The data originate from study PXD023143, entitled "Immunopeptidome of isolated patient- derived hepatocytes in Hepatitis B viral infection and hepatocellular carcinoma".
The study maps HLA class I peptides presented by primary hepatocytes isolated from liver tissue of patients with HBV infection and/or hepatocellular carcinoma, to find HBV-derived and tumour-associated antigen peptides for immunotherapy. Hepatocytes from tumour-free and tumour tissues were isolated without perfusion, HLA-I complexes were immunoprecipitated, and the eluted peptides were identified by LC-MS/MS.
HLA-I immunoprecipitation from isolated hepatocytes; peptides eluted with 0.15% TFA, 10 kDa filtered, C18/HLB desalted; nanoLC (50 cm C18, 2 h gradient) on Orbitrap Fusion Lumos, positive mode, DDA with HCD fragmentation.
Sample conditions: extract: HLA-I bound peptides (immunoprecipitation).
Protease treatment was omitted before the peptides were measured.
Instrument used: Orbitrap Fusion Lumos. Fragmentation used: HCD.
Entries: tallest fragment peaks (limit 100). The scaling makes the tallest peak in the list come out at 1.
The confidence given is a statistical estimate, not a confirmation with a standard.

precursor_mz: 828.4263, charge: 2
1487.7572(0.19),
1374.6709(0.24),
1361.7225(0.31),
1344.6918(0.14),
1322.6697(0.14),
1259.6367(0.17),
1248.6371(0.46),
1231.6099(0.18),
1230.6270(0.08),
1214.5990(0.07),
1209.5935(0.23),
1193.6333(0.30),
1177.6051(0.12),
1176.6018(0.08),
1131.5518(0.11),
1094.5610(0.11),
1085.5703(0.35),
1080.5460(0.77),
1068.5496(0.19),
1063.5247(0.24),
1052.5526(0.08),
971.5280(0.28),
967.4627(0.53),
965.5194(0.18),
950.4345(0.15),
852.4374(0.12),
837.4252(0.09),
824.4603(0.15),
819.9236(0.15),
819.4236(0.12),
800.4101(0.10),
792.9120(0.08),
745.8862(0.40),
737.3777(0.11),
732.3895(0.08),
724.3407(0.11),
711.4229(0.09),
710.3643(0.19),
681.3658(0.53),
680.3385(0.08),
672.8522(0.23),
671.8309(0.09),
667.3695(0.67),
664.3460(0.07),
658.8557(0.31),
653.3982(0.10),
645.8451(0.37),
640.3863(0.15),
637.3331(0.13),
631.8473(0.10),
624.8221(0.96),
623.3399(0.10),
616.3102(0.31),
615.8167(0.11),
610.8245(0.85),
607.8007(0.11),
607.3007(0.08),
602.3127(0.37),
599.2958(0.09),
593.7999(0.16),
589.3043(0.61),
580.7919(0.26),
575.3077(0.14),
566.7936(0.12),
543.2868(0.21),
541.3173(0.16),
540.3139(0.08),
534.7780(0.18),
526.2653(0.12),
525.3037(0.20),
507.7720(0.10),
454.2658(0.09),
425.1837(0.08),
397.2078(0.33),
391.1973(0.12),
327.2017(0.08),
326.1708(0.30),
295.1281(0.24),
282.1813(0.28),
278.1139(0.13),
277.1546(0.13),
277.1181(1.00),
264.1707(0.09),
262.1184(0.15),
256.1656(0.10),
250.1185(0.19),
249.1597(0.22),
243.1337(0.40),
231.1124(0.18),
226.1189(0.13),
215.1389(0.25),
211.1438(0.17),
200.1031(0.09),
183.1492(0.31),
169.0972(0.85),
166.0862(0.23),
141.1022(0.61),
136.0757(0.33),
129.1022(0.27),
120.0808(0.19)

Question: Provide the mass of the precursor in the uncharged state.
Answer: Result 1654.838 Da; calc: (m/z − 1.00728) × 2.

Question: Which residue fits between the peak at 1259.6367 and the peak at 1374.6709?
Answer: Taking the difference yields 115.0342, in agreement with aspartate (D), residue mass 115.0269.

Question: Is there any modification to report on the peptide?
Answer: No.

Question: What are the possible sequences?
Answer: APIDKKGNFNYIEF
Confidence in the match: 99%

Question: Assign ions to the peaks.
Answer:
y1 166.09
y2 295.13
y9 1131.55
y10 1259.64
y11 1374.67
y12 1487.76
y13^2+ 792.91
b2 169.10
b3 282.18
b4 397.21
b5 525.30
b6 653.40
b8 824.46
b9 971.53
b10 1085.57
b10^2+ 543.29
b11 1248.64
b11^2+ 624.82
b12 1361.72
b12^2+ 681.37
b13^2+ 745.89
y2-H2O 277.12
b3-H2O 264.17
b10-NH3 1068.55
b10-NH3^2+ 534.78
b11-H2O 1230.63
b11-NH3 1231.61
b11-H2O^2+ 615.82
b11-NH3^2+ 616.31
b12-NH3 1344.69
b12-NH3^2+ 672.85
b13-NH3^2+ 737.38
a2 141.10
p-H2O^2+ 819.42
int. PI-CO 183.15
int. PI 211.14
int. IE-CO 215.14
int. IE 243.13
int. YI-CO 249.16
int. NY-CO 250.12
int. NF 262.12
int. YI 277.15
int. NY 278.11
int. PID 326.17
int. NYI 391.20
int. FNY 425.18
int. PIDK 454.27
imm(F) 120.08
imm(Y) 136.08
p-H2O^2+ isotope 819.92

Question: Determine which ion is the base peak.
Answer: You are looking at y2-H2O at m/z 277.1181, which corresponds to the last 2 residues (EF), charge 1+ after loss of water.

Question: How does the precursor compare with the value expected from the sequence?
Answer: Taking 828.4250 as the calculated m/z, the error equals +1.5 ppm.

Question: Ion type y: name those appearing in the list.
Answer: y1, y2, y9, y10, y11, y12 and y13.

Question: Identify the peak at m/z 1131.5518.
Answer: m/z: 1131.5518 | Ion: y9 | Description: the last 9 residues (KGNFNYIEF), charge 1+